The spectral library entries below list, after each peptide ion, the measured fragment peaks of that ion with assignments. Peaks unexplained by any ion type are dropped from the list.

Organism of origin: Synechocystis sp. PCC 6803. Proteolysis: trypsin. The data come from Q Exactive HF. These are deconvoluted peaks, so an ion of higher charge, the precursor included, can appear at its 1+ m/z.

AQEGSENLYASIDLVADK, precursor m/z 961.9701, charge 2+
129.102;56 y1-H2O|147.113;122 y1|183.076;302 b2-NH3|200.103;827 b2|258.109;113 internal QE|
262.139;197 y2|329.145;150 b3|333.176;540 y3|369.141;61 b4-NH3|432.245;263 y4|
545.328;142 y5|584.231;60 b6-H2O|660.356;198 y6|773.440;60 y7|829.367;114 b8|
860.472;435 y8|931.508;670 y9|1094.570;1000 y10|1207.655;144 y11|1321.696;265 y12|
1594.790;95 y15|1723.827;63 y16
Assignment confidence: 99%